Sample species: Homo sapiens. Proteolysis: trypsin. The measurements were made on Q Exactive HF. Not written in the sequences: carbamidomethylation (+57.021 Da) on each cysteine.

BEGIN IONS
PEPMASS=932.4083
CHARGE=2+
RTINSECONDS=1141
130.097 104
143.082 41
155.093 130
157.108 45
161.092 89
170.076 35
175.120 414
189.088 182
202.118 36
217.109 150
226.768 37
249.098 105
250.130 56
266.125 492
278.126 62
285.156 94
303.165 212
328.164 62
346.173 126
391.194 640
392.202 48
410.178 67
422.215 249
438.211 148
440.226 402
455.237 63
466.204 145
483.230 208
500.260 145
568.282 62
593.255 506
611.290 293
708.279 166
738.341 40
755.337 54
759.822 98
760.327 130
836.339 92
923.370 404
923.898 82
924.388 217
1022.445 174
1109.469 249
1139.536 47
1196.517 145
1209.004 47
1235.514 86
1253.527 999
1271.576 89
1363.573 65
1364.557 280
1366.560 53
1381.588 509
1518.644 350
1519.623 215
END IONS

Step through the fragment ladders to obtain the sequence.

The uncharged mass of the precursor at m/z 932.4083 (2+) is 1862.802 Da.

y-ion series, C-terminus onward, starting at 19.018 (water plus a proton):
y1 175.120: +156.102 = R
y3 391.194: +216.074 = a gap that fits D + T, or E + S (order open)
y5 593.255: +202.061 = a gap that fits A + M, or D + S (order open)
y6 708.279: +115.024 = D
y7 836.339: +128.060 = Q
y8 923.370: +87.031 = S
y9 1022.445: +99.075 = V
y10 1109.469: +87.024 = S
y11 1196.517: +87.048 = S
y12 1253.527: +57.010 = G
y13 1381.588: +128.061 = Q
y14 1518.644: +137.056 = H
From the end of the y ladder to the whole peptide (MH+): 345.17 = residues left unassigned

b series (read from the N-terminus; start 1.007, a proton):
b2 189.088: +188.081 = a gap that fits G + M, or S + T (order open)
b3 346.173: +157.085 = R(+0.98)
b4 483.230: +137.057 = H
b5 611.290: +128.060 = Q
b7 755.337: +144.047 = a gap that fits G + S (order open)

Putting the steps together: (188.081 Da)R[Deamidated]HQGSSVSQD(202.061 Da)(216.074 Da)R. This is not a full sequence.

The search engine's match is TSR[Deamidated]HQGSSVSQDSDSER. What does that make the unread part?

TS accounts for the 188.081 gap (calc. 188.080).
SD accounts for the 202.061 gap (calc. 202.059).
SE accounts for the 216.074 gap (calc. 216.075).
Its calculated mass is 1862.799 Da, and the precursor gives 1862.802.

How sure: high, 90%
Explained peaks: 175.120 = y1, 391.194 = y3, 593.255 = y5, 708.279 = y6, 836.339 = y7, 923.370 = y8, 1022.445 = y9, 1109.469 = y10, 1196.517 = y11, 1253.527 = y12, 1381.588 = y13, 1518.644 = y14, 759.822 = y14^2, 189.088 = b2, 346.173 = b3, 483.230 = b4, 611.290 = b5, 755.337 = b7, 1271.576 = b12, 157.108 = y1-H2O, 1235.514 = y12-H2O, 1363.573 = y13-H2O, 1364.557 = y13-NH3, 328.164 = b3-H2O, 466.204 = b4-NH3, 161.092 = a2, 455.237 = a4, 923.898 = precursor-NH3^2, 266.125 = HQ internal, 410.178 = HQGS internal, 760.327 = y14^2 13C